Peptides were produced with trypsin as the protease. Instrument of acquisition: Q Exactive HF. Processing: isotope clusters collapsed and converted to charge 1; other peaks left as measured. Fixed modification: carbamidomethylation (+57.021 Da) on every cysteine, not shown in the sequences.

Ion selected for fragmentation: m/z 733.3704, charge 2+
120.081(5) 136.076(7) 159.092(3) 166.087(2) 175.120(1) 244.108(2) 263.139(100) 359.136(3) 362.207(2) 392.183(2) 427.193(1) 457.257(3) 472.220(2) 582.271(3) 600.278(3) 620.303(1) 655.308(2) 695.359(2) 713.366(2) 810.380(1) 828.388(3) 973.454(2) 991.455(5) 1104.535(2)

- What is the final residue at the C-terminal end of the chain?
  Phenylalanine [F].

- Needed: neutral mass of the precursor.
  It comes to 1464.726 Da, via (m/z − 1.00728) × 2.

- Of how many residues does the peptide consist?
  The peptide is 13 residues long.

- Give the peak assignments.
  y(1)	166.087
y(2)	263.139
y(3)	362.207
b(6)	600.278
b(7)	713.366
b(8)	828.388
b(9)	991.455
b(10)	1104.535
b(6)-H2O	582.271
b(8)-H2O	810.380
int. GW	244.108
int. GWD	359.136
int. LDY	392.183
int. LGWD	472.220
immonium F	120.081
immonium Y	136.076
immonium W	159.092

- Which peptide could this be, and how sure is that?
  AGLGWDLDYIVPF (confidence 99%)

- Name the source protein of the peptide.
  Fatty acid synthase subunit alpha (SMACR_00841, A0A8S8ZM27), residues 284 to 296.